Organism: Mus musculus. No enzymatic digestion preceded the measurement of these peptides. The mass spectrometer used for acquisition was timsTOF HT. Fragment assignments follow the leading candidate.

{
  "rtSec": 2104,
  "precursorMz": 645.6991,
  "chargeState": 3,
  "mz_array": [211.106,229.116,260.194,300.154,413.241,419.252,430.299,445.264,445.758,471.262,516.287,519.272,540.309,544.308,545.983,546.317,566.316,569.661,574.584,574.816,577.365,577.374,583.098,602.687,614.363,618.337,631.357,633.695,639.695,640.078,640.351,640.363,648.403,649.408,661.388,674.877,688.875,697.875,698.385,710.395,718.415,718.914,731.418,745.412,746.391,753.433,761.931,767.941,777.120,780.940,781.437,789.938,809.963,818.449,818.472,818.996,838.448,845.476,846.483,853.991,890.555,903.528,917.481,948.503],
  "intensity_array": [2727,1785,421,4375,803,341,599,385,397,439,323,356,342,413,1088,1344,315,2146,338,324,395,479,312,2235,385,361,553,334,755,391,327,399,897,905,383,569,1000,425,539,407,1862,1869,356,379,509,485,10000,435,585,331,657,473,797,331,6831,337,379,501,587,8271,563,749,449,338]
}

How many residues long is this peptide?
The peptide has 18 residues.

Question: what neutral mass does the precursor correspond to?
1934.075 Da, found by subtracting 1.00728 from the m/z and multiplying the difference by 3.

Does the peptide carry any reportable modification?
Yes. Mods: acetylation on the N-terminus.

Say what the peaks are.
211.106  b2-H2O
229.116  b2
260.194  y2
300.154  b3
413.241  b4
430.299  y4
545.983  y15 3+
546.317  y15 3+ isotope
569.661  y16 3+
574.816  y11-NH3 2+
577.374  y5
602.687  y17 3+
639.695  precursor-H2O 3+
648.403  y6
661.388  y12 2+
718.415  y13 2+
718.914  y13 2+ isotope
761.931  y14 2+
809.963  y15-NH3 2+
818.472  y15 2+
838.448  b16 2+
845.476  y16-NH3 2+
853.991  y16 2+
890.555  y9
903.528  y17 2+
917.481  b8

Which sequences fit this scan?
* [Acetyl]-SVALSNRFQGGKAFGLLK, probability 99%